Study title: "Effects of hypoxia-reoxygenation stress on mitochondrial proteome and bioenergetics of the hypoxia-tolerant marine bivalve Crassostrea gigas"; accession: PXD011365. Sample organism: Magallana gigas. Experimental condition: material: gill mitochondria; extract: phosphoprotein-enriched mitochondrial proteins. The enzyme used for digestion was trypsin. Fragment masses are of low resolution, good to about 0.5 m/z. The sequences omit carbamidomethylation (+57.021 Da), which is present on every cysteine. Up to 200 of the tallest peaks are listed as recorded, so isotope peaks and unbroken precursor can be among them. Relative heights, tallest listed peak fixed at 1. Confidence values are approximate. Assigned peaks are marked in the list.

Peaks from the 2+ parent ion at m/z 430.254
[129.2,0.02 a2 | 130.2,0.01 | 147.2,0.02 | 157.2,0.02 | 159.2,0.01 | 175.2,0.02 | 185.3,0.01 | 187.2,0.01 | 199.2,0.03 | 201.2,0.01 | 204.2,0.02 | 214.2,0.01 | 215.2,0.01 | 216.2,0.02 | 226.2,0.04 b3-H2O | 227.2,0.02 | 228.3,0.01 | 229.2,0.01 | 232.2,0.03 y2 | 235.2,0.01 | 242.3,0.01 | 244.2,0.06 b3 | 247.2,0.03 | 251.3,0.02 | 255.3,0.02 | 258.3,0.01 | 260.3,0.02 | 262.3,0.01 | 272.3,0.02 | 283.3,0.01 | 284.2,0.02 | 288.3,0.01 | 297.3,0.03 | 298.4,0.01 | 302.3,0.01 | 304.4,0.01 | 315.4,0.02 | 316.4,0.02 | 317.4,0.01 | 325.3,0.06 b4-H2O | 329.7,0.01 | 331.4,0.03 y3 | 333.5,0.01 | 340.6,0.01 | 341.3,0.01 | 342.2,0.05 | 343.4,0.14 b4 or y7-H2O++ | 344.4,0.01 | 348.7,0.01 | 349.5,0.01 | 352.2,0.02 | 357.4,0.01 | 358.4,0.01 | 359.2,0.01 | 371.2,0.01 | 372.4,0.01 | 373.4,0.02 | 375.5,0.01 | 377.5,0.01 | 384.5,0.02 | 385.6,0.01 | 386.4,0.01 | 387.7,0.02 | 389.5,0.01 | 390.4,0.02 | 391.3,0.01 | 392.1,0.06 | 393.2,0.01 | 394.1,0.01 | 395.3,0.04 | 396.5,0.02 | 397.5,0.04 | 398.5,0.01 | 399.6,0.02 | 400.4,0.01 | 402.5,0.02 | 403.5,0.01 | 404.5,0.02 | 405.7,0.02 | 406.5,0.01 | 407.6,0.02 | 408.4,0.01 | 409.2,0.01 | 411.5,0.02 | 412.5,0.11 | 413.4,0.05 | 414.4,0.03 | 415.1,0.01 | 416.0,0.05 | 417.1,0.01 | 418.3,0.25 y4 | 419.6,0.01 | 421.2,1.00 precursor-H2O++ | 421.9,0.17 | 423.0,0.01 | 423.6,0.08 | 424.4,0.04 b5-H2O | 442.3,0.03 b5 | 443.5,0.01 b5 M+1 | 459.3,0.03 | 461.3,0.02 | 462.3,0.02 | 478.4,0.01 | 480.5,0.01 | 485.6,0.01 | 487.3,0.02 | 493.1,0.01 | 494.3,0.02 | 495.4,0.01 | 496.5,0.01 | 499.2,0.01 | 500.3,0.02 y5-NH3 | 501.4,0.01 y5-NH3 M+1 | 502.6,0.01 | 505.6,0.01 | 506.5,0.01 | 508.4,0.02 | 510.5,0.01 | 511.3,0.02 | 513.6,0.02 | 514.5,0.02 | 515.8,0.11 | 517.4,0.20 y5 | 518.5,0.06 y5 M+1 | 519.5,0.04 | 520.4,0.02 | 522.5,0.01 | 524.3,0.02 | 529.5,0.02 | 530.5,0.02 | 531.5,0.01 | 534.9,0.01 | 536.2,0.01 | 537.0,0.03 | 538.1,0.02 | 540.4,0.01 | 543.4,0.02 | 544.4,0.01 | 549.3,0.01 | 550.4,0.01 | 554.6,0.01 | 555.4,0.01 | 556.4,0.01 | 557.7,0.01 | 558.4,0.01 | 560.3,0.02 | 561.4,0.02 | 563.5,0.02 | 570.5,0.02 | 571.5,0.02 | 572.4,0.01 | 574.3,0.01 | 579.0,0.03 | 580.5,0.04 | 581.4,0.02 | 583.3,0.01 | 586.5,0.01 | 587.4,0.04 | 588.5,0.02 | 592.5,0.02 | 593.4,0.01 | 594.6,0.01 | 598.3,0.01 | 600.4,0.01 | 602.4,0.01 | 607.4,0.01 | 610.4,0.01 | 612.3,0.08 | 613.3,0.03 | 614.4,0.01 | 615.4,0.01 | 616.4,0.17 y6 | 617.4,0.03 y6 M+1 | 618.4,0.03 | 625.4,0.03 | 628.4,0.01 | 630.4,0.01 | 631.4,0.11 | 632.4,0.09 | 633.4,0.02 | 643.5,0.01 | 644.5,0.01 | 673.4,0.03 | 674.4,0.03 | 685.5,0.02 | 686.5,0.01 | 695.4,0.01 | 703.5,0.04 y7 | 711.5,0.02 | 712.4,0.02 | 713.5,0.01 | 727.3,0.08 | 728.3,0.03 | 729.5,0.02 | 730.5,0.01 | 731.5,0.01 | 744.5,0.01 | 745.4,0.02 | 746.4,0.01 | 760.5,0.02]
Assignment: VGSVVSVGR (0.99)
PTMs: none | Calculated mass: 858.4923 Da | Matched intensity: 38% | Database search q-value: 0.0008 | Stretches of unproven order: V1-G2, G8-R9